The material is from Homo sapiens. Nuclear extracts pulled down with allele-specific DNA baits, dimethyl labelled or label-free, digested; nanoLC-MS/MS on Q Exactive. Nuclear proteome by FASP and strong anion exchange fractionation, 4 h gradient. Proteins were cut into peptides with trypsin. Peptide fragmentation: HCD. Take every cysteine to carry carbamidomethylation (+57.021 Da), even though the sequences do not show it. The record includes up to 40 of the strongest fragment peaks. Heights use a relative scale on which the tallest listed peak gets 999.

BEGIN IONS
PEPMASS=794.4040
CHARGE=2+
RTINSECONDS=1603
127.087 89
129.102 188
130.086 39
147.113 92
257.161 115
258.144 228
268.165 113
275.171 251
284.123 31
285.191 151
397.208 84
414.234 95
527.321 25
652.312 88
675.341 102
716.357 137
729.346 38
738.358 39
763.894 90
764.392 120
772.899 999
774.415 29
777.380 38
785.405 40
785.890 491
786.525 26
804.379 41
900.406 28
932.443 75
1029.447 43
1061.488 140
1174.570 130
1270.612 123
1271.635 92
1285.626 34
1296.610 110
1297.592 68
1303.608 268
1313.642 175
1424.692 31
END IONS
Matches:
* [Carbamyl]-IKELEQEREDQK - firm
Mods: carbamylation on the N-terminus; Elemental formula: C65H110N20O26; Theoretical neutral mass: 1586.7900 Da; Precursor mass error: +2.2 ppm; Cleavages seen: 9 of 11; Protein's organism: Homo sapiens; Precursor neutral mass: 1586.793 Da
Annotation: y1 (147.113) | y2 (275.171) | y5 (675.341) | y6 (804.379) | y7 (932.443) | y8 (1061.488) | y9 (1174.570) | y10 (1303.608) | y10²⁺ (652.312) | y11²⁺ (716.357) | b2 (285.191) | b3 (414.234) | b4 (527.321) | b10 (1313.642) | y1-NH3 (130.086) | y2-H2O (257.161) | y2-NH3 (258.144) | b2-NH3 (268.165) | b3-NH3 (397.208) | b10-NH3 (1296.610) | a1 (129.102) | p-H2O²⁺ (785.405) | p-NH3²⁺ (785.890)